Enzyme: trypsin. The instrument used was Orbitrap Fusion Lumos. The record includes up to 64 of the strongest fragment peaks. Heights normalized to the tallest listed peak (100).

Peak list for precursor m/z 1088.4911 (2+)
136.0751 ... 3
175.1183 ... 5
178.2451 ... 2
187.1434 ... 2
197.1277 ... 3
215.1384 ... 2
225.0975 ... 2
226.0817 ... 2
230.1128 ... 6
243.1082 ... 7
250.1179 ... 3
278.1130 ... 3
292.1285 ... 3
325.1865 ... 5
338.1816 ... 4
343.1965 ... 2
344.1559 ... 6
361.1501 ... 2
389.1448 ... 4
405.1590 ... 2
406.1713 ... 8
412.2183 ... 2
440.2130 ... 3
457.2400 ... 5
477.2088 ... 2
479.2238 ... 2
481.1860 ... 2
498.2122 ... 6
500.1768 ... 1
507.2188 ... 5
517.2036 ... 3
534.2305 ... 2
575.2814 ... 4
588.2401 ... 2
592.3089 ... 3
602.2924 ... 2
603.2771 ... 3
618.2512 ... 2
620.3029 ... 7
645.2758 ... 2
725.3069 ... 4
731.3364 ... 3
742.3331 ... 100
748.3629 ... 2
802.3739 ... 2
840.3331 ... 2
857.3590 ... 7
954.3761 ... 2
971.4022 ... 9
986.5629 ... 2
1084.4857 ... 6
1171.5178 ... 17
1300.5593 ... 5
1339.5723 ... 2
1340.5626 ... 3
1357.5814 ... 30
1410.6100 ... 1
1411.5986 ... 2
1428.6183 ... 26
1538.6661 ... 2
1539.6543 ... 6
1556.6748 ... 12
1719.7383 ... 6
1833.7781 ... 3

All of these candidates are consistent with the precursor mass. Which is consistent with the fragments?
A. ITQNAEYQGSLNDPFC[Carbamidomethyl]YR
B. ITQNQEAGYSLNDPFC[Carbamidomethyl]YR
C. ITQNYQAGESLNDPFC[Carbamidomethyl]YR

Option: C; peptide: ITQNYQAGESLNDPFC[Carbamidomethyl]YR.

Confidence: 99%
Fragment assignments:
136.0751 imm. Y
175.1183 y1+
187.1434 a2+
197.1277 b2-H2O+
215.1384 b2+
230.1128 int(TQ)
243.1082 int(QN)
250.1179 int(NY-CO)
278.1130 int(NY)
292.1285 int(YQ)
325.1865 b3-H2O+
338.1816 y2+
343.1965 b3+
344.1559 int(TQN)
405.1590 int(PFC[Carbamidomethyl])
406.1713 int(QNY)
440.2130 b4-NH3+
457.2400 b4+
477.2088 int(NYQA)
481.1860 y3-NH3+
498.2122 y3+
507.2188 int(TQNY)
534.2305 int(QNYQ)
592.3089 a5+
602.2924 b5-H2O+
603.2771 b5-NH3+
620.3029 b5+
645.2758 y4+
725.3069 y5-NH3+
731.3364 b6-NH3+
742.3331 y5+
748.3629 b6+
802.3739 b7-NH3+
840.3331 y6-NH3+
857.3590 y6+
954.3761 y7-NH3+
971.4022 y7+
1084.4857 y8+
1171.5178 y9+
1300.5593 y10+
1339.5723 y11-H2O+
1340.5626 y11-NH3+
1357.5814 y11+
1410.6100 y12-H2O+
1411.5986 y12-NH3+
1428.6183 y12+
1538.6661 y13-H2O+
1539.6543 y13-NH3+
1556.6748 y13+
1719.7383 y14+
1833.7781 y15+